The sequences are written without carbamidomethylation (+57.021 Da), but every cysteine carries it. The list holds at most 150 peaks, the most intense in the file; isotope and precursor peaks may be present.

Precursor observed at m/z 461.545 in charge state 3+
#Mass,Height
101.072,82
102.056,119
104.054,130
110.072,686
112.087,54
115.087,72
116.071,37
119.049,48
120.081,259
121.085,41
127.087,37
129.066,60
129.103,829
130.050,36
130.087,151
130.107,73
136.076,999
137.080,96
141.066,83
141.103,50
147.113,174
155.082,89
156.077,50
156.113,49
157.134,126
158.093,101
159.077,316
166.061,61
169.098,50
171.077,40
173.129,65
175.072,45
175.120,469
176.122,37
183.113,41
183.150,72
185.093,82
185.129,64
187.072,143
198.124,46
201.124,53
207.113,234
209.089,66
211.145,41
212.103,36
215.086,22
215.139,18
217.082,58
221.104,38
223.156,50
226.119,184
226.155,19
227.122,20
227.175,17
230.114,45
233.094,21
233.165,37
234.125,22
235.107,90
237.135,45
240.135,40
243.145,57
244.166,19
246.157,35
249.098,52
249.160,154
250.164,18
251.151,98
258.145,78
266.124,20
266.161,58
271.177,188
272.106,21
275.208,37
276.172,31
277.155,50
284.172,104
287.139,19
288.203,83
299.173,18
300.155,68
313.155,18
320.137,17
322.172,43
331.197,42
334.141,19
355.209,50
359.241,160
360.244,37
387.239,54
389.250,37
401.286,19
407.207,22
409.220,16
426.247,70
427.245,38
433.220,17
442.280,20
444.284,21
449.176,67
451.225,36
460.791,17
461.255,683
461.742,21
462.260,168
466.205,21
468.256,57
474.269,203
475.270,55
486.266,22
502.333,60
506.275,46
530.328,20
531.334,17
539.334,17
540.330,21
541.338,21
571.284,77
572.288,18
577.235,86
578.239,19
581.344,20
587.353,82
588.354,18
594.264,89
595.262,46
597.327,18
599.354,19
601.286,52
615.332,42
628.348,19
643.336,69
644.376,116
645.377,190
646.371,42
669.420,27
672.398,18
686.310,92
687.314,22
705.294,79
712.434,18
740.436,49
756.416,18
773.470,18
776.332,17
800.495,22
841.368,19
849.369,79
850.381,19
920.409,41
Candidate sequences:
1) DALYAYDSEAHK (almost certain)
Calculated monoisotopic mass: 1381.6150 Da
Matched intensity: 34%
Bonds covered: 9 of 11
Taxon: Neurospora crassa
Residues whose order the peaks leave open: D1-A2, S8-E9
Fragment assignments: [(147.113, "y1 +K"), (284.172, "y2 +H"), (355.209, "y3 +A"), (571.284, "y5 +SE"), (686.310, "y6 +D"), (849.369, "y7 +Y"), (920.409, "y8 +A"), (187.072, "b2 +DA"), (300.155, "b3 +L"), (129.103, "y1-H2O"), (130.087, "y1-NH3"), (266.161, "y2-H2O"), (159.077, "a2"), (102.056, "imm. E"), (110.072, "imm. H"), (136.076, "imm. Y"), (130.107, "y1-H2O 13C"), (137.080, "imm. Y 13C"), (572.288, "y5 13C"), (687.314, "y6 13C")]

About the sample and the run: The biological material was derived from Neurospora crassa. Digestion was done with trypsin. Instrument of acquisition: Q Exactive.